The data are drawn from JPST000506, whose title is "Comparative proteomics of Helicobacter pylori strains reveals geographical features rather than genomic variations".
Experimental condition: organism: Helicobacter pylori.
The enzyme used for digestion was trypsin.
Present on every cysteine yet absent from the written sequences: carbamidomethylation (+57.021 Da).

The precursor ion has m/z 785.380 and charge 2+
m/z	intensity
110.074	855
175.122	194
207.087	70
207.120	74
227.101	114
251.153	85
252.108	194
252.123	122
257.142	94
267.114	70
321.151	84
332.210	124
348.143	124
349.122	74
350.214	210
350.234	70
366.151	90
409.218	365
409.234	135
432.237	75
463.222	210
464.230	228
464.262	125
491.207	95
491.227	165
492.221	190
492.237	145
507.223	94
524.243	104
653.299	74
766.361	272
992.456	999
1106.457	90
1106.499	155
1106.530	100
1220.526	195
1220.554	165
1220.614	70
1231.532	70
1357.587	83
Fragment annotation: 175.122 is y1, 409.218 is y3, 524.243 is y4, 653.299 is y5, 766.361 is y6, 992.456 is y8, 1106.499 is y9, 1220.554 is y10, 1357.587 is y11, 350.214 is b3, 464.262 is b4, 321.151 is y2-NH3, 507.223 is y4-NH3, 332.210 is b3-H2O, 227.101 is internal-PE, 252.108 is internal-HN, 366.151 is internal-HNN, 110.074 is imm(H)
Candidate peptides:
  VLHNNPELEDAYR	99%
Mods: none | Elemental formula: C68H104N20O23 | Backbone bonds with an ion: 9 of 12 | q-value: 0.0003 | Protein: Fumarate reductase flavoprotein subunit (frdA, O06913) | Residues: 537-549 | Protein's organism: Helicobacter pylori | Observed mass: 1568.745 Da | Residues whose order the peaks leave open: V1-L2, P6-E7, A11-Y12